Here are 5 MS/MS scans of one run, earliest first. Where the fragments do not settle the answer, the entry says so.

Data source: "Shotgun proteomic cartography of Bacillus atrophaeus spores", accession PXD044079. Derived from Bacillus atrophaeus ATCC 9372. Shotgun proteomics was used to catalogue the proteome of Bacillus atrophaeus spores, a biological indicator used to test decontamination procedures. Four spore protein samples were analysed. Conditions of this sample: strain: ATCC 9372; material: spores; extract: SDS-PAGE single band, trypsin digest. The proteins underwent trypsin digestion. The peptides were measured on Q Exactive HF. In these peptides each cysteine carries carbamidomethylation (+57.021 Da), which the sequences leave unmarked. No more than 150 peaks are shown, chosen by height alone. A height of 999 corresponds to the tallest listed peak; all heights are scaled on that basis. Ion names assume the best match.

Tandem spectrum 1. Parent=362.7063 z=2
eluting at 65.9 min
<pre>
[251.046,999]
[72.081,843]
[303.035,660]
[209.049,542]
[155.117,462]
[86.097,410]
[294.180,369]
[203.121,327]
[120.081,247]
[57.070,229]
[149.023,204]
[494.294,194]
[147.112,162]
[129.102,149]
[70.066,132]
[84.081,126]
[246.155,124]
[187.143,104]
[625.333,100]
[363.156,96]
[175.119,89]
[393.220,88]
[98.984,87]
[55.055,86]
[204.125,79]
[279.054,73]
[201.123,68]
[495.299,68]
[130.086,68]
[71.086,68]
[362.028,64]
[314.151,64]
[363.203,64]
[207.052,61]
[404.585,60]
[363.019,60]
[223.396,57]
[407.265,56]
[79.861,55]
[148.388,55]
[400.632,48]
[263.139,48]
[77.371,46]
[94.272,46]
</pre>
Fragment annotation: nothing assigned
Candidate: unidentified

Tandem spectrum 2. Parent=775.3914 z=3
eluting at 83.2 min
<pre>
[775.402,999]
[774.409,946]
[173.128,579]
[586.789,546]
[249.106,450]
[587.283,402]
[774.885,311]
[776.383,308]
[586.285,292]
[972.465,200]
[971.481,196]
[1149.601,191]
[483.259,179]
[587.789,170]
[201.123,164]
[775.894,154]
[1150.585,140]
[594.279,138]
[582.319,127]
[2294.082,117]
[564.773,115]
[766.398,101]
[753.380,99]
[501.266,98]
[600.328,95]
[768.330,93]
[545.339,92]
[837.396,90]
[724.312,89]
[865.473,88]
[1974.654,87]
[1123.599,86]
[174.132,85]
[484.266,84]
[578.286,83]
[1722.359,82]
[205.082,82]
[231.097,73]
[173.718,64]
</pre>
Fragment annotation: nothing assigned
Candidate: no reliable match

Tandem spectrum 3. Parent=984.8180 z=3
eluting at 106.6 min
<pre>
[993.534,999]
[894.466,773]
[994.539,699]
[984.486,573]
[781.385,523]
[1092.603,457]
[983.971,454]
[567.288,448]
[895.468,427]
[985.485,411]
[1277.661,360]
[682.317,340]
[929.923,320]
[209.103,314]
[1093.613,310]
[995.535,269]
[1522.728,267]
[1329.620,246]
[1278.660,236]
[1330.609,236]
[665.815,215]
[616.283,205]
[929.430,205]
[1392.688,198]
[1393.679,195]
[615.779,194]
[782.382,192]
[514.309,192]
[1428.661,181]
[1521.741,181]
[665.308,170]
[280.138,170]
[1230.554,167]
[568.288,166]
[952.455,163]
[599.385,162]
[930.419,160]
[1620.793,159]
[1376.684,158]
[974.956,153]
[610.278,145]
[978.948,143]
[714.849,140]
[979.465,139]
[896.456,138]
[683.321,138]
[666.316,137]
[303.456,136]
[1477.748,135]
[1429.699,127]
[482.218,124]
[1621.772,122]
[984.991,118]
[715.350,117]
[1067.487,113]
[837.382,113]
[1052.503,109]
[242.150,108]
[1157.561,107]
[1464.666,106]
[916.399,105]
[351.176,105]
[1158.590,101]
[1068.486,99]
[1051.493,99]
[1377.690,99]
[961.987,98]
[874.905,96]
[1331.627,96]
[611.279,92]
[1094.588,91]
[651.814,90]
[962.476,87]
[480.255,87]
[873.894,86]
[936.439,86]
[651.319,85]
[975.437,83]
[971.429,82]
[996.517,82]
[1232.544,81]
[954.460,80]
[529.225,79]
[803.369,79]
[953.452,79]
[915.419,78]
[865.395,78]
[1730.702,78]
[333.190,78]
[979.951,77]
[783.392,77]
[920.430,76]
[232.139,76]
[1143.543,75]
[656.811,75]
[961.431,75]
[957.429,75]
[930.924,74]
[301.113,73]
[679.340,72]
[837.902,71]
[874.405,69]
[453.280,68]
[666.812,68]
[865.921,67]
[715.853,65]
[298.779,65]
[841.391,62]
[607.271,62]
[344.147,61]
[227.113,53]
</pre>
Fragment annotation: nothing assigned
Candidate: no reliable match

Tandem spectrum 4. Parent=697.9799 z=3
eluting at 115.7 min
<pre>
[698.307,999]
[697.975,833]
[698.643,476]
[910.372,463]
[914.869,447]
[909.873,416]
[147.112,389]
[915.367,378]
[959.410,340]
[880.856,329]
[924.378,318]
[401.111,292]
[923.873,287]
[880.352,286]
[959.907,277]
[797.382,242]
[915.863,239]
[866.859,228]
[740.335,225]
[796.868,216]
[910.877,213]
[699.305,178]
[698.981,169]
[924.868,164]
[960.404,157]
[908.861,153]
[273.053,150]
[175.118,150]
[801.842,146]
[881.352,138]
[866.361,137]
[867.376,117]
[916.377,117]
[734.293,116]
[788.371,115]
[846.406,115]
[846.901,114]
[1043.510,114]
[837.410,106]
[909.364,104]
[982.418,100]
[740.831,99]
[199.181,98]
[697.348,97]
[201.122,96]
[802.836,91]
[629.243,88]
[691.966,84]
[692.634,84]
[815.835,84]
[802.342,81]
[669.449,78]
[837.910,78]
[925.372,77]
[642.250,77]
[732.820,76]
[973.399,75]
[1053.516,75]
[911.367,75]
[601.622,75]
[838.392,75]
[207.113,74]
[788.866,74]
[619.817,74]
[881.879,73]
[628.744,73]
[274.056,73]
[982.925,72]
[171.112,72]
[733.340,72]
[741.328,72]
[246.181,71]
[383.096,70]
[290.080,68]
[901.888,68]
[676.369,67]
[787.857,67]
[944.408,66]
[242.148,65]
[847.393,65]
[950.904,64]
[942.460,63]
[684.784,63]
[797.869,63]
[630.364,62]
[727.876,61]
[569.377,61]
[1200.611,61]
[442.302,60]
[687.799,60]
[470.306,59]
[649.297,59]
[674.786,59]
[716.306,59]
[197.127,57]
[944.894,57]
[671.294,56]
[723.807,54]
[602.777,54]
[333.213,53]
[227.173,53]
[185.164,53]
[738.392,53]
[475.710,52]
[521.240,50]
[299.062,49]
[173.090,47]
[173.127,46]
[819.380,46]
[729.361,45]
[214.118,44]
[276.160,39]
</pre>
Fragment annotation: nothing assigned
Candidate: no reliable match

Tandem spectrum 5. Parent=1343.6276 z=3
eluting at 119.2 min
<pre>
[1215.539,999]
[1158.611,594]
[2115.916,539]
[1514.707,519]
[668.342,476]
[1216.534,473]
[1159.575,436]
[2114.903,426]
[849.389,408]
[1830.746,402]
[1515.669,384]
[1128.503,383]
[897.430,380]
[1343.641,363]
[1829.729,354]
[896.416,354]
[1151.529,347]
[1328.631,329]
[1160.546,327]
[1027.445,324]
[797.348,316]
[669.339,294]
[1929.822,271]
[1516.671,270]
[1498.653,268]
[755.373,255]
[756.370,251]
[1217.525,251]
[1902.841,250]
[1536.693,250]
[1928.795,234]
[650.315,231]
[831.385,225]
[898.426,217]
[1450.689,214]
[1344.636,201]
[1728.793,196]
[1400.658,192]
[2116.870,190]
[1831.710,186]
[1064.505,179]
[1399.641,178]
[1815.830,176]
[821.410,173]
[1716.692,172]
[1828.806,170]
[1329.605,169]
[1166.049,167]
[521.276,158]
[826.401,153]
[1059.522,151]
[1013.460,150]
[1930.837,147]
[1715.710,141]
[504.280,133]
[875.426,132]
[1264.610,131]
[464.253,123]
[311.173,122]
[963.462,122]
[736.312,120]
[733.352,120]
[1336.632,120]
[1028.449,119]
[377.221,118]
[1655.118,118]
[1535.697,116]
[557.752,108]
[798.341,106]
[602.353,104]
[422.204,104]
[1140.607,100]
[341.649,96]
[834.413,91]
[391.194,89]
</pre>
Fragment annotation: nothing assigned
Candidate: not identified